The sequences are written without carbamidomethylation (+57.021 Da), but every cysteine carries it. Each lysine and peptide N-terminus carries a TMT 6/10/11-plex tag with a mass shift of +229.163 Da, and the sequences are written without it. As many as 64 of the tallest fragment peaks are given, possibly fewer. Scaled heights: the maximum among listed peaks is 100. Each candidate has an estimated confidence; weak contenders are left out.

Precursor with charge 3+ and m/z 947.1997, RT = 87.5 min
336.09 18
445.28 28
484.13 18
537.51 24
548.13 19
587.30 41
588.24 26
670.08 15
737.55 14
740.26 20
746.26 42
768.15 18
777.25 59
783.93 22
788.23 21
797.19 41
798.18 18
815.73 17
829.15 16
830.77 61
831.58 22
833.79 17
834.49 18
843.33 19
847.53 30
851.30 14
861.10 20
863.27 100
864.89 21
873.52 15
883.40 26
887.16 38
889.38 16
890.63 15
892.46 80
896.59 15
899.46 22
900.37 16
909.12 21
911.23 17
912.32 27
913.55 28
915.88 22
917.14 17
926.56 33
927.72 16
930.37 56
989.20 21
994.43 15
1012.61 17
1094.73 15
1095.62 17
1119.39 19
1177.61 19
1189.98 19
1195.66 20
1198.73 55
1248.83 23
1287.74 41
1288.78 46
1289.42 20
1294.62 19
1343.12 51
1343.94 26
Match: NTPQQQPATKPATRPLNSVVSF
Probability: 99%
Precursor mass error: +0.5 ppm
Cleavages seen: 11 of 21
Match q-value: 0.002
Source protein: Ribosome production factor 1 (PAPYR_6219, A0ABQ8UI52)
Species: Paratrimastix pyriformis
Observed mass: 2838.577 Da
Cleavage: one end was not made by the enzyme
Order taken from the database: P3-Q6, P11-A12, T13-S18
Interpreted peaks:
| m/z | ion |
|---|---|
| 1287.74 | y12 |
| 873.52 | y14(2+) |
| 909.12 | y15(2+) |
| 1248.83 | y21(2+) |
| 445.28 | b2 |
| 926.56 | b6 |
| 1195.66 | b9 |
| 777.25 | b10(2+) |
| 861.10 | b12(2+) |
| 797.19 | b18(3+) |
| 1294.62 | b20(2+) |
| 863.27 | b20(3+) |
| 892.46 | b21(3+) |
| 1177.61 | b9-H2O |
| 1094.73 | b8 or b16(2+) |
| 927.72 | b6 isotope |

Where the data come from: The sample material stems from Paratrimastix pyriformis. Conditions of this sample: material: cells; tmt channels: differential centrifugation subcellular fractions (LOPIT). Proteins were digested with trypsin. Instrument: Orbitrap Fusion (fragmentation by CID). Fragment masses are of low resolution, good to about 0.5 m/z.